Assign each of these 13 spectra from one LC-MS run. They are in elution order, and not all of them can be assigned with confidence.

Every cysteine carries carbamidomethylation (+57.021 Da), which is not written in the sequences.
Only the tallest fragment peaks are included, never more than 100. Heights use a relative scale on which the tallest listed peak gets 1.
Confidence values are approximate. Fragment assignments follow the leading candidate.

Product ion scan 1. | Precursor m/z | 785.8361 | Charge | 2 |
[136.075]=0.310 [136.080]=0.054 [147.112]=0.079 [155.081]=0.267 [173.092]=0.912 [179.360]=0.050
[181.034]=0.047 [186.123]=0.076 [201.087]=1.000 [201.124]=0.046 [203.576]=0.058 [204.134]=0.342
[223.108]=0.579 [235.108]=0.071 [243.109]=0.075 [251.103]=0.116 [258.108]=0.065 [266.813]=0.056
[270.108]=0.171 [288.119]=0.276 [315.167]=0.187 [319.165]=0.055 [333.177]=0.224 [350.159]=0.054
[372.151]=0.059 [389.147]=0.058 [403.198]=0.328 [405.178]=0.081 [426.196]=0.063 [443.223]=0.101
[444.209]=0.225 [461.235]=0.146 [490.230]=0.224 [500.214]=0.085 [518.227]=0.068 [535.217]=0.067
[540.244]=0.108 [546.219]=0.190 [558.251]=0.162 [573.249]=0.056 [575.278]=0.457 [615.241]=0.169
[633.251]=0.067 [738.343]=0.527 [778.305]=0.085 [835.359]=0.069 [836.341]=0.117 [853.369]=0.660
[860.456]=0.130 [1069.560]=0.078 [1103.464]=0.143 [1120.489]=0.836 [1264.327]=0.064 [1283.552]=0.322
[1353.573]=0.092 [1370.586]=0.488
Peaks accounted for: y1 147.112, y2 204.134, y3 333.177, y4 461.235, y5 575.278, y6 738.343, y7 853.369, y10 1120.489, y11 1283.552, y12 1370.586, b2 201.087, b3 288.119, y2-H2O 186.123, y3-H2O 315.167, y4-H2O 443.223, y4-NH3 444.209, y5-NH3 558.251, y7-H2O 835.359, y7-NH3 836.341, y10-NH3 1103.464, b3-H2O 270.108, a2 173.092, internal SY-CO 223.108, internal NQ 243.109, internal SY 251.103, internal QE 258.108, internal NQE 372.151, internal YNQE 535.217, immonium Y 136.075
First choice: AESYN[-17.0265]GLDYNQEGK [favoured, 70%]

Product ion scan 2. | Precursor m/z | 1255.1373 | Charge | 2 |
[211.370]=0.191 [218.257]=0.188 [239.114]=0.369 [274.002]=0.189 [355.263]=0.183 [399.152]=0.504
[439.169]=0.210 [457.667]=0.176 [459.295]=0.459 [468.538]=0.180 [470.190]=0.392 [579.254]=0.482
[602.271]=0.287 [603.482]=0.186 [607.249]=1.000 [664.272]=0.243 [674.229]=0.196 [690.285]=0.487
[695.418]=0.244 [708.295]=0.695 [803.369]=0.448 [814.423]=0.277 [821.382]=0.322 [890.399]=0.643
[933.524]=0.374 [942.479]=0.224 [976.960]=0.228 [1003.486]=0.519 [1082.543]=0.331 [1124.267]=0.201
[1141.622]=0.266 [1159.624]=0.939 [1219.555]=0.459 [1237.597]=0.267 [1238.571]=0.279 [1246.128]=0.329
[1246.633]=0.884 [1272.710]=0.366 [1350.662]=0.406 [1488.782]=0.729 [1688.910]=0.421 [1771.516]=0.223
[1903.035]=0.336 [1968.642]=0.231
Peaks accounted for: y4 459.295, y6 695.418, y8 933.524, y10 1159.624, y11 1272.710, y13 1488.782, y15 1688.910, y17 1903.035, b4 399.152, b5 470.190, b6 607.249, b7 708.295, b8 821.382, b13 1350.662, b20++ 1082.543, y10-H2O 1141.622, b7-H2O 690.285, b8-H2O 803.369, b9-H2O 890.399, b10-H2O 1003.486, b12-H2O 1219.555, a6 579.254, p-H2O++ 1246.128, p-NH3++ 1246.633, internal HT 239.114, internal PEHTH 602.271
First choice: [+26.0157]-GGEEAHTLSISELPEHTHVLQAK [probable, 90%]
Bonds covered: 12 of 22 | Source protein: Phage Tail Collar domain protein (Fjoh_2682, A5FGG5) | Stretches of unproven order: G1-E4, S9-I10, S11-E12, P14-E15, H16-T17, H18-V19, Q21-K23

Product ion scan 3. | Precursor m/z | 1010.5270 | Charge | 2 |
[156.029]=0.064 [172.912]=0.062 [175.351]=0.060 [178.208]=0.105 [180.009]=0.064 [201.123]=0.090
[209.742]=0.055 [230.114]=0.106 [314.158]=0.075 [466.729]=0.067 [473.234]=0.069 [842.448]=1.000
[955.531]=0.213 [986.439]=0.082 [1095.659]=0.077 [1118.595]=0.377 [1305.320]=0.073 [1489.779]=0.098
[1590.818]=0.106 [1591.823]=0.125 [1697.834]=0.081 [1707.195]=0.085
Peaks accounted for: y7 842.448, y8 955.531, y9 1118.595, y13 1489.779, y14 1590.818, b2 201.123, internal TQ 230.114, y14 isotope 1591.823
First choice: SITQTGTNVYLPQNSQLR [probable, 90%]
Formula: C86H142N26O30 | Bonds covered: 6 of 17 | Source protein: Endonuclease/exonuclease/phosphatase (Fjoh_0074, A5FNW0) | Stretches of unproven order: S1-I2, T3-Q4, G6-V9, P12-R18

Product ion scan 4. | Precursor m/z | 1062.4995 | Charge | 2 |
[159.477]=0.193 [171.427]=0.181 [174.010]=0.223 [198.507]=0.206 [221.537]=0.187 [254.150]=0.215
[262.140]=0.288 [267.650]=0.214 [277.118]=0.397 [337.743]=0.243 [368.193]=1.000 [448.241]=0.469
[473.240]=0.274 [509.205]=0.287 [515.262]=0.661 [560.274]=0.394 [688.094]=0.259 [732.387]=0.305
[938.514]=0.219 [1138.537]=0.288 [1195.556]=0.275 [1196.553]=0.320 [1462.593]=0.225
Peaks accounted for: y2 262.140, y4 448.241, y7 732.387, y11 1138.537, y12 1195.556, b3 254.150, b4 368.193, b5 515.262, y12 isotope 1196.553
First choice: [+26.0157]-AGVNFANQTGGSDFNGISVDK [uncertain, 40%]

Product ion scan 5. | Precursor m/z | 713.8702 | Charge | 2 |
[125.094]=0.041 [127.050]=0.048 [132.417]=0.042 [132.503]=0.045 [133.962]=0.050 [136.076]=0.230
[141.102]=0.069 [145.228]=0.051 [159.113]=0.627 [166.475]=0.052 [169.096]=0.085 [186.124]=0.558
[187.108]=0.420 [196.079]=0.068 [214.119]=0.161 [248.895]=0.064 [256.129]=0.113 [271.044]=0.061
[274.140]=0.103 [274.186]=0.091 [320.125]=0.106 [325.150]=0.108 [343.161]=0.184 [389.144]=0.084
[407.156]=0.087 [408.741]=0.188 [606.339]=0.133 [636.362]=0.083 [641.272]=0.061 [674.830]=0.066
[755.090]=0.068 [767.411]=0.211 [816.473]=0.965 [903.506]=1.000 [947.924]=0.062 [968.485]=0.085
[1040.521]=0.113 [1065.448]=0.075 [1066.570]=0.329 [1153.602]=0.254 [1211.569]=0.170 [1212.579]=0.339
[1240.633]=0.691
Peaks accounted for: y2 274.186, y5 606.339, y7 816.473, y7++ 408.741, y8 903.506, y9 1066.570, y10 1153.602, y11 1240.633, b2 187.108, b3 274.140, b2-H2O 169.096, b3-H2O 256.129, b4-H2O 343.161, a2 159.113, immonium Y 136.076
First choice: SVSSYSPINAFVR [secure, 99%]
Formula: C64H99N17O20 | Bonds covered: 7 of 12 | Source protein: YD repeat protein (Fjoh_0606, A5FMC0) | Stretches of unproven order: S1-V2, P7-I8, N9-F11, V12-R13

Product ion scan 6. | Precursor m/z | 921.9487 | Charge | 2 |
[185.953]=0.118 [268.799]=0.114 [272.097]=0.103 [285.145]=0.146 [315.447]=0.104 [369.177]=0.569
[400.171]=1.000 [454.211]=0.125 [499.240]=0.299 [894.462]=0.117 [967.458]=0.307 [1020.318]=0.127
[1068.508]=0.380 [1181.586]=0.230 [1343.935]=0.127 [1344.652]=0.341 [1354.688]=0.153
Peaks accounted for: y9 967.458, y10 1068.508, y11 1181.586, y12 1344.652, b2 285.145, b3 400.171, b4 499.240
First choice: [+42.0106]-LEDVYLTSNSTFANAR [uncertain, 40%]

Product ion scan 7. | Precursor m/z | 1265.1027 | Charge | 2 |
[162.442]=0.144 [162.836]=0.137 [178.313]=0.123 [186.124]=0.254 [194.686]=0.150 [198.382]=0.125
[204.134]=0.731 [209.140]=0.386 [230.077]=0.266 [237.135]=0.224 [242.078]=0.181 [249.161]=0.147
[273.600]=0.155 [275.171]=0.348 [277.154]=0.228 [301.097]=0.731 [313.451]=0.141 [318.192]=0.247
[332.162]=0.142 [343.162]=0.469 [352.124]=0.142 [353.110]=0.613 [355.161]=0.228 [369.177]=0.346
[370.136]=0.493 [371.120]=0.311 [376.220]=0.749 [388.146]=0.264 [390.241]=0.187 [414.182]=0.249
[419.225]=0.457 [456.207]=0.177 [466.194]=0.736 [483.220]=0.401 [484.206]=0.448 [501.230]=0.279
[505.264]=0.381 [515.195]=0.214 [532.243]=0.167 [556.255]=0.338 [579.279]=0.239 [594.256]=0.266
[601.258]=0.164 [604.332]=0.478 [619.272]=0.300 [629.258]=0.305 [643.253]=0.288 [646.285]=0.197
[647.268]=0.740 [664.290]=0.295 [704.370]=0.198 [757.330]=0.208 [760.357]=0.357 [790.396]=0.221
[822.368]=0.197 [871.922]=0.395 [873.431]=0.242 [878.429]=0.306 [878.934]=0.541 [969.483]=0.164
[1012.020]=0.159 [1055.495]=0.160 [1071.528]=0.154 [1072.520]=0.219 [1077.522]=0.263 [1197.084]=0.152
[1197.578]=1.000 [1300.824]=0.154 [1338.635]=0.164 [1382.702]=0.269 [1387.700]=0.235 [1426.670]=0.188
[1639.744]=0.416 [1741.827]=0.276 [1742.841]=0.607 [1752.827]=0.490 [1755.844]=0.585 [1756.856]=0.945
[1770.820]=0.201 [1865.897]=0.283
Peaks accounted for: y2 204.134, y3 275.171, y4 376.220, y5 505.264, y6 604.332, y8 790.396, y11 1197.578, y13 1382.702, y15 1639.744, y16 1752.827, y17 1865.897, y19++ 1071.528, b2 230.077, b4 388.146, b5 501.230, b6 664.290, y2-H2O 186.124, b4-H2O 370.136, b4-NH3 371.120, b5-H2O 483.220, b5-NH3 484.206, b6-H2O 646.285, b6-NH3 647.268, b7-NH3 760.357, b8-NH3 873.431, internal LYI 390.241, internal PFYAD 594.256
First choice: DNGTLYILCN[-17.0265]GKPFYADVETAGK [favoured, 75%]

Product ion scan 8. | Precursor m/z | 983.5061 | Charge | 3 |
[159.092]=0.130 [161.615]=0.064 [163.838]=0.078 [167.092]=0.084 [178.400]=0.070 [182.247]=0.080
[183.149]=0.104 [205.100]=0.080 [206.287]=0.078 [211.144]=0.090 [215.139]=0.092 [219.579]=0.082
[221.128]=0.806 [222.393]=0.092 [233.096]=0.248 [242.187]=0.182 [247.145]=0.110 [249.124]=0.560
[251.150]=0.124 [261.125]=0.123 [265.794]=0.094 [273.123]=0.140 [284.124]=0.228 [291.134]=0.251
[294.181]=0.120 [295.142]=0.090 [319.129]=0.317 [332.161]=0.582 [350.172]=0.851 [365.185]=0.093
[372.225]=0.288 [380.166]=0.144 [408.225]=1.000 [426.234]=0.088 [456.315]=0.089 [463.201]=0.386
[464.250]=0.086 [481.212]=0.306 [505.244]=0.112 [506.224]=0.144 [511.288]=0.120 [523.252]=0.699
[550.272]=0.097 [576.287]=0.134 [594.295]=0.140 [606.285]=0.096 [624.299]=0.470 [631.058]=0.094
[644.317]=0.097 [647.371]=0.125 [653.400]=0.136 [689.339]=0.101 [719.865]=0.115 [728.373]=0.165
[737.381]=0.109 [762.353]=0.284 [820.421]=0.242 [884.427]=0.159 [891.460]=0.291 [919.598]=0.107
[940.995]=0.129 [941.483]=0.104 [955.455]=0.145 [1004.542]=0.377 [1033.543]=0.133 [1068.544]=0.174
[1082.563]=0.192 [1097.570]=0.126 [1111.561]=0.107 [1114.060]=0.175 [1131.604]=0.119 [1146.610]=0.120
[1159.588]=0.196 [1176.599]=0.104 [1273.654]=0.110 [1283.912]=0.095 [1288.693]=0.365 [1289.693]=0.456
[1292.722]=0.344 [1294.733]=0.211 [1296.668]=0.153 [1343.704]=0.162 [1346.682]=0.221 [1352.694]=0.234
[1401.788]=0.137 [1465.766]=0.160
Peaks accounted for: y2 294.181, y4 408.225, y5 523.252, y6 624.299, y7 737.381, y8 884.427, y9 955.455, y10 1068.544, y13 1352.694, y14 1465.766, y22++ 1114.060, b2 249.124, b3 350.172, b4 481.212, b5 594.295, b13 1346.682, b18++ 940.995, y5-NH3 506.224, y6-H2O 606.285, y8-CH4SO 820.421, y9-CH4SO 891.460, y10-CH4SO 1004.542, y13-CH4SO 1288.693, b3-H2O 332.161, b4-H2O 463.201, b5-H2O 576.287, b21-H2O++ 1097.570, a2 221.128, internal TM-CO 205.100, internal IT 215.139, internal TM 233.096, internal IK 242.187, internal HI 251.150, internal M[+15.9949]I 261.125, internal PDA 284.124, internal FTM 380.166, y13-CH4SO isotope 1289.693
First choice: TFTMIKPDAVANGHIGNILAM[+15.9949]ITN[+0.9840]GGFK [secure, 98%]
Formula: C131H210N34O39S2 | Bonds covered: 16 of 27 | Source protein: Nucleoside diphosphate kinase (ndk, A5F9Z6) | Stretches of unproven order: T1-F2, P7-G13, G16-I18, F27-K28

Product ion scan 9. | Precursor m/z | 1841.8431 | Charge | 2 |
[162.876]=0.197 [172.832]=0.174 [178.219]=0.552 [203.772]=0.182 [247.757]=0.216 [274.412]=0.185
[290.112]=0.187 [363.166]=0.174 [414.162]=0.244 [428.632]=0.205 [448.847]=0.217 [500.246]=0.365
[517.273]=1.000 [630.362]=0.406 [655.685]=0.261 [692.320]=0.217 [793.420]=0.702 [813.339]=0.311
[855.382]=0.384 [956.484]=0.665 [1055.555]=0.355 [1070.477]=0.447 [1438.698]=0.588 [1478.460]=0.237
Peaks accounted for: y4 517.273, y5 630.362, y6 793.420, y7 956.484, y8 1055.555, y12 1438.698, b7 692.320, b8 855.382, b11 1070.477, y4-NH3 500.246, internal SGAF 363.166
First choice: ISGAFSEYASGLSPTVWGGCESPNGDVYYINQQK at M+1 [probable, 90%]
Formula: C163H237N41O55S | Bonds covered: 9 of 33 | Source protein: Uncharacterized protein (Fjoh_2051, A5FI91) | Stretches of unproven order: I1-E7, A9-G11, L12-S22, P23-D26, N31-K34

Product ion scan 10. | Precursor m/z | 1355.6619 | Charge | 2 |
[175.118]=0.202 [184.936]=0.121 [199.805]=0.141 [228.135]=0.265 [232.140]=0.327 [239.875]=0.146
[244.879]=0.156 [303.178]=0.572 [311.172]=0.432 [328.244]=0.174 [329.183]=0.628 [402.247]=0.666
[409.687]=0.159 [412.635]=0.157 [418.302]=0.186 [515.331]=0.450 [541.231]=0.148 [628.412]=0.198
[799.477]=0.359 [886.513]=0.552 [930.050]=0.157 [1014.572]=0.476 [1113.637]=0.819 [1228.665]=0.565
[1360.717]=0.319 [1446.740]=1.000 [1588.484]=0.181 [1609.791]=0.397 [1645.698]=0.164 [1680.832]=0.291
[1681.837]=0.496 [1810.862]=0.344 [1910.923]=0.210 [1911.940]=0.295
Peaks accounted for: y1 175.118, y2 232.140, y3 303.178, y4 402.247, y5 515.331, y6 628.412, y8 799.477, y9 886.513, y10 1014.572, y11 1113.637, y12 1228.665, y14 1446.740, y15 1609.791, y16 1680.832, y18 1910.923, b2 228.135, b3 329.183, b3-H2O 311.172, y16 isotope 1681.837, y18 isotope 1911.940
First choice: LNTLN[+0.9840]GWTEAYSMDVQSGNLIVAGR [probable, 90%]
Formula: C117H184N32O40S | Bonds covered: 17 of 24 | Source protein: Hypothetical lipoprotein (Fjoh_4803, A5FAG0) | Stretches of unproven order: L1-N2, L4-W7, T8-E9, S12-M13, G18-N19

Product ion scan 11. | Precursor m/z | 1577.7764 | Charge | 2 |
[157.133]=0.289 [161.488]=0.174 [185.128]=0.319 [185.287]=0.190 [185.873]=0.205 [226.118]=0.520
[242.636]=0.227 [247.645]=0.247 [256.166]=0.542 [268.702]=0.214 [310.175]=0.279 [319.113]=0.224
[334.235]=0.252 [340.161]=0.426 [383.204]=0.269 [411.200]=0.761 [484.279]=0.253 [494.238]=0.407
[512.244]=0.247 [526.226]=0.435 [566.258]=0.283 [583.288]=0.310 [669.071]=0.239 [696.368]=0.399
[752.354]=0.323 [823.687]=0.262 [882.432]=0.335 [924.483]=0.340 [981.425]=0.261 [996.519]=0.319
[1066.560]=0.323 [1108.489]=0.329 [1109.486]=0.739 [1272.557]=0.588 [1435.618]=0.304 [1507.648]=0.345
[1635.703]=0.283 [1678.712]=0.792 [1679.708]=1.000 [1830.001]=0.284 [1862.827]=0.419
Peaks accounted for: y2 310.175, y6 752.354, y8 981.425, y10 1109.486, y11 1272.557, y12 1435.618, y15 1678.712, y17 1862.827, b2 185.128, b3 256.166, b5 484.279, b11 1066.560, a2 157.133, internal PQN 340.161, internal PQNA 411.200, internal PQNAT 512.244, internal PQNATA 583.288, y15 isotope 1679.708
First choice: ALAIDPQNATALLAIGDAYYGANN[+0.9840]QNEAYK [favoured, 65%]; else ALAIDPQNATALLAIGDAYYGAN[+0.9840]NQNEAYK [outside chance, 20%]
Same sequence; the site is what is uncertain.
Source protein: TPR repeat-containing protein (Fjoh_0488, A5FMN9)

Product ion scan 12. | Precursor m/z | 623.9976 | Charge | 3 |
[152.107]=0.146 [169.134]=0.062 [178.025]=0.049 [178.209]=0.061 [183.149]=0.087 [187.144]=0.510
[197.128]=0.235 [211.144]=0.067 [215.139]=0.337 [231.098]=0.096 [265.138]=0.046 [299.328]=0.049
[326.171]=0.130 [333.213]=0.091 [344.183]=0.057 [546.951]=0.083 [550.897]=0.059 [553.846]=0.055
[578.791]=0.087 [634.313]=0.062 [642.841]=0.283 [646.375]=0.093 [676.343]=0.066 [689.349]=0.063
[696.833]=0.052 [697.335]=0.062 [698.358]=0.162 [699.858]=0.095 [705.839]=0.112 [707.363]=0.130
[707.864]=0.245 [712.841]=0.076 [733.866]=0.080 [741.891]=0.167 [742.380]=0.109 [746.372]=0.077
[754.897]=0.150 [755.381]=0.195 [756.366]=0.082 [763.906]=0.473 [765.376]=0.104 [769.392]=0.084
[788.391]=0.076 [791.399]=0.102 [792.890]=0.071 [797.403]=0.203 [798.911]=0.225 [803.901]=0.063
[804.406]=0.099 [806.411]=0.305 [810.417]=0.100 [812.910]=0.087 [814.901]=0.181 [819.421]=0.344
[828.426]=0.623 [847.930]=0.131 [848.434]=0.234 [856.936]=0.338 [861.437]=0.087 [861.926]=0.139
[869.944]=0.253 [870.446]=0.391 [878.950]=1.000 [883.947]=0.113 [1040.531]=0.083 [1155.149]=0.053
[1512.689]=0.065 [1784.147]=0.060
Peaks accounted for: y3 333.213, y12++ 642.841, y13++ 707.363, y14++ 763.906, y15++ 828.426, y16++ 878.950, b2 215.139, b3 344.183, y13-H2O++ 698.358, y14-H2O++ 754.897, y15-H2O++ 819.421, y16-H2O++ 869.944, y16-NH3++ 870.446, b2-H2O 197.128, b3-H2O 326.171, a2 187.144, internal TE 231.098
First choice: LTEIESLSVTLLAESVK with a potassium ion in place of a proton (+37.956 Da) (unlocalised) [uncertain, 40%]

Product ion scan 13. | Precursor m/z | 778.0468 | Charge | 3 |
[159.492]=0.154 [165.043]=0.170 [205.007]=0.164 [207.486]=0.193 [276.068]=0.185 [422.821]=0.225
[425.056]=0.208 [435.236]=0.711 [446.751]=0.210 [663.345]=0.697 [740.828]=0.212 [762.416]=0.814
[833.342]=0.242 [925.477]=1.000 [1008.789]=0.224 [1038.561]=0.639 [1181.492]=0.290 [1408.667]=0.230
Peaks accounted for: y3 435.236, y5 663.345, y6 762.416, y7 925.477, y8 1038.561, b8 833.342, b11 1181.492
First choice: DKN[+0.9840]GCGLSNSFLLYVLDYPR [probable, 85%]
Formula: C104H158N26O33S | Bonds covered: 7 of 19 | Source protein: T9SS type B sorting domain-containing protein (Fjoh_4934, A5FA40) | Stretches of unproven order: D1-S8, N9-F11, L16-D17, Y18-R20

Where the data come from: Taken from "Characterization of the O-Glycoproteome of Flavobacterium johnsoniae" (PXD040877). The sample was taken from Flavobacterium johnsoniae UW101. The study characterises the O-glycoproteome of the gliding Bacteroidota bacterium Flavobacterium johnsoniae, identifying glycosylation sites and the major glycan structure. Cells were fractionated into membrane (cell envelope), soluble and culture fluid fractions. Each fraction was separated by SDS-PAGE into 12 bands and analysed. Conditions of this sample: strain: UW101; extract: SDS-PAGE gel bands, trypsin digest. The proteins underwent trypsin digestion. Note that the instrument was Orbitrap Fusion Lumos.